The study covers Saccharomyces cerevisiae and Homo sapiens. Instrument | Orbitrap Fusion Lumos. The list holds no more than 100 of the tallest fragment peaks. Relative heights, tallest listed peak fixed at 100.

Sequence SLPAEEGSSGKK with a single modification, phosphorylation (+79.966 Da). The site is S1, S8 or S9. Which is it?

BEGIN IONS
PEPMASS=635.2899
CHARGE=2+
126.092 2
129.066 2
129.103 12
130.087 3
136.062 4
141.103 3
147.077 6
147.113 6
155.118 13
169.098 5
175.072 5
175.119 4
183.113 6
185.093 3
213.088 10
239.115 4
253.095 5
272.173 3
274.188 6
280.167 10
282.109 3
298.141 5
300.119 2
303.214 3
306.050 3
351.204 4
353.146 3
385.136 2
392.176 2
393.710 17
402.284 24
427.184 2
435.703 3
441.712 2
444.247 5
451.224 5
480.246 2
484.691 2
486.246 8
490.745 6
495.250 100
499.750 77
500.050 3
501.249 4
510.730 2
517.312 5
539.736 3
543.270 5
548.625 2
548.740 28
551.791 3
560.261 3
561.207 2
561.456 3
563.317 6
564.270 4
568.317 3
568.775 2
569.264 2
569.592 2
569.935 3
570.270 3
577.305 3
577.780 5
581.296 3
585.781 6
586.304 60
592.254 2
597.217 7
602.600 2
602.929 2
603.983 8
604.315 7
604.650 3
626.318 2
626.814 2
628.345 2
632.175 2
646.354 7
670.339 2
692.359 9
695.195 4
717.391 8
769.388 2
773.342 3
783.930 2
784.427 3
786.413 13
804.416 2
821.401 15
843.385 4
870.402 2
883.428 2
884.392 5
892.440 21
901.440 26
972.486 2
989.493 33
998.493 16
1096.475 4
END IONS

The modification is located at S1, i.e. S[Phospho]LPAEEGSSGKK. S1, not S8, is consistent with y(10)++ at 495.250, y(9) at 892.440 and y(10) at 989.493. S1 fits y(10)++ at 495.250, y(9) at 892.440 and y(10) at 989.493; the alternative, S9, fails to.

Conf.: near certain
What each peak is: 495.250 = y(10)++ | 586.304 = parent-H3PO4++ | 989.493 = y(10) | 892.440 = y(9) | 821.401 = y(8) | 129.103 = y(1)-H2O | 280.167 = b(3)-H3PO4 | 692.359 = y(7) | 486.246 = y(10)-H2O++ | 563.317 = y(6) | 147.113 = y(1) | 183.113 = b(2)-H3PO4 | 253.095 = a(2) | 298.141 = int(PAE) | 351.204 = b(4)-H3PO4 | 130.087 = y(1)-NH3 | 551.791 = y(11)++ | 427.184 = int(PAEE) | 480.246 = b(5)-H3PO4